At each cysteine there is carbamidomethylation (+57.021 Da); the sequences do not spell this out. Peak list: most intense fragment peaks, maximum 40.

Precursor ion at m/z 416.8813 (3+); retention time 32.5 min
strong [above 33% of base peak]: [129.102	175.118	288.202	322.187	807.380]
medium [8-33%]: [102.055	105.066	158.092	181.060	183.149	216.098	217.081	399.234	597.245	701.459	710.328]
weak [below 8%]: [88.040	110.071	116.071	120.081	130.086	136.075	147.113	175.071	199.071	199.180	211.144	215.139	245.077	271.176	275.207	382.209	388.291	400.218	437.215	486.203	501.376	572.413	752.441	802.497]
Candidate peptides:
* DEDSTEALLKK | highly likely
Molecular formula: C52H89N13O22 | Theoretical neutral mass: 1247.6245 Da | Precursor error: -2.0 ppm | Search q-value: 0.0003 | From protein: Spectrin alpha chain (A0A5K4F8H0) | Protein's organism: Schistosoma mansoni | Precursor neutral mass: 1247.622 Da | Stretches of unproven order: D1-E2, D3-S4
Assigned peaks:
88.040 → a1
102.055 → imm E
129.102 → y1-H2O
130.086 → y1-NH3
147.113 → y1
217.081 → a2
245.077 → b2
275.207 → y2
388.291 → y3
501.376 → y4
572.413 → y5
701.459 → y6
802.497 → y7
Likely interfering peptide: SQVKPICDFR [z=3] - y1 175.118, b2 216.098, y2 322.187, y3 437.215, y4 597.245, y5 710.328, y6 807.380

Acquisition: The sample is from Schistosoma mansoni. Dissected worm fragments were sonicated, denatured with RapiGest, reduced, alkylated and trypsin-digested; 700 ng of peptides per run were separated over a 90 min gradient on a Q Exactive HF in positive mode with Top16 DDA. Recorded for this sample: material: esophageal fragment of adult worm; time: adult, 45 days after mouse infection. Proteins were proteolysed with trypsin. Mass spectrometer: Q Exactive HF.